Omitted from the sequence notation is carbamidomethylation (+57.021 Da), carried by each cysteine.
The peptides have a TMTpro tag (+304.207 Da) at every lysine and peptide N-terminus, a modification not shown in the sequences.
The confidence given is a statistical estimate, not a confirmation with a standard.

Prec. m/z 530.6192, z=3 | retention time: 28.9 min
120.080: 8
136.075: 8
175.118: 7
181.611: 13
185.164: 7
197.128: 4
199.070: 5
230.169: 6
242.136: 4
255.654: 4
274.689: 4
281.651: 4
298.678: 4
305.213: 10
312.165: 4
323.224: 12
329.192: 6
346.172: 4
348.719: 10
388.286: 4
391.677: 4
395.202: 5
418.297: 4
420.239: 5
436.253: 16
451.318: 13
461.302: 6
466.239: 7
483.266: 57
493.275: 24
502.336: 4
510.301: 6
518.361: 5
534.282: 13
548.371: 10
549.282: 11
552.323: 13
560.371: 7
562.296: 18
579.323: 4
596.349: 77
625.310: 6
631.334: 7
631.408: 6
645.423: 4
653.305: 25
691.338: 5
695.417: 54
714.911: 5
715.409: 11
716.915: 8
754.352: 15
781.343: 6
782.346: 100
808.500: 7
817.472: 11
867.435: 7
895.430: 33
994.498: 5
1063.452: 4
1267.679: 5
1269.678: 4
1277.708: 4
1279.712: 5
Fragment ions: {"y1": 175.12, "y5 2+": 242.14, "y6 2+": 298.68, "cleaved tag": 305.21, "y3-NH3": 312.17, "y3": 329.19, "y4-NH3": 395.20, "b1": 436.25, "y5-NH3": 466.24, "y5": 483.27, "b2": 493.28, "y6-NH3": 579.32, "y6": 596.35, "a3": 625.31, "b3": 653.31, "y7": 695.42, "a4": 754.35, "b4": 782.35, "y8": 808.50, "a5": 867.44, "b5": 895.43, "b6": 994.50}
Top candidate: MGCEIVIAT(-h2o)PGR
Chance of being right: 90%
Next best: n/a
Modified residues: dehydration on T9
Formula: C62[13C]7H117N17[15N]2O19S2
Cleavages seen: 9 of 11
Protein: Probable ATP-dependent RNA helicase DDX23 (DDX23, Q9BUQ8)
Protein positions: 517-528
Order not fixed by the main ion series: A8-T9, P10-G11

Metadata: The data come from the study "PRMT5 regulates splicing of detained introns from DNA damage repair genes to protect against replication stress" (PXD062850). Taxon: Homo sapiens. Experimental condition: material: Merkel cell carcinoma cells. The protein sample was treated with trypsin for digestion. The instrument was Orbitrap Eclipse, and the fragmentation method was HCD.